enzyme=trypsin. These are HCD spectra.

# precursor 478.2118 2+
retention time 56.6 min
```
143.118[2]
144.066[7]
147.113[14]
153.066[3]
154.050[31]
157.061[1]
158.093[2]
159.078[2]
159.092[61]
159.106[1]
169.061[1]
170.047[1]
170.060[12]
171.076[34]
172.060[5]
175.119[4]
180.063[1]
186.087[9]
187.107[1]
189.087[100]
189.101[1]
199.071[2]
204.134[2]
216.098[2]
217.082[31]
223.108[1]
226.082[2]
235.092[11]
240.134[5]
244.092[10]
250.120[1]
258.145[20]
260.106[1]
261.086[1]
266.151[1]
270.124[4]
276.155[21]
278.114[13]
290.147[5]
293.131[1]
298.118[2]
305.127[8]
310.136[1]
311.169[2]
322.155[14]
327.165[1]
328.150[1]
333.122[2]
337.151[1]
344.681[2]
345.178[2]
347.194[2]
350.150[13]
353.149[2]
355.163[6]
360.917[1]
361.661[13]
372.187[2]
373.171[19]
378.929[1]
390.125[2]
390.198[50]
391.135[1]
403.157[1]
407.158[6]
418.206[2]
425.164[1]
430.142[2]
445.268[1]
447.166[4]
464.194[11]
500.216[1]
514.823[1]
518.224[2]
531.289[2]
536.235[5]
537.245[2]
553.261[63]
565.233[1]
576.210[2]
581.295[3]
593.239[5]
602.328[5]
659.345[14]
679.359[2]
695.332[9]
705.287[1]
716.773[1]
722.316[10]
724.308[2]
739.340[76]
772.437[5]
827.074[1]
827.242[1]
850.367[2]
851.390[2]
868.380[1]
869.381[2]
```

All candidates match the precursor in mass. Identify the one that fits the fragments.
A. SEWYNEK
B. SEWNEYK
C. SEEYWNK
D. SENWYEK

A. Matched b and y ions per candidate: 8 for A, 6 for B, 4 for C and 5 for D.

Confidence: secure, 99%
Annotated peaks:
147.113 → y1
276.155 → y2
390.198 → y3
553.261 → y4
739.340 → y5
868.380 → y6
217.082 → b2
403.157 → b3
258.145 → y2-H2O
372.187 → y3-H2O
373.171 → y3-NH3
536.235 → y4-NH3
722.316 → y5-NH3
361.661 → y5-NH3++
850.367 → y6-H2O
199.071 → b2-H2O
189.087 → a2
216.098 → int(NE-CO)
226.082 → int(NE-H2O)
244.092 → int(NE)
250.120 → int(YN-CO)
278.114 → int(YN)
322.155 → int(WY-CO)
350.150 → int(WY)
407.158 → int(YNE)
464.194 → int(WYN)
593.239 → int(EWYN)
159.092 → W immonium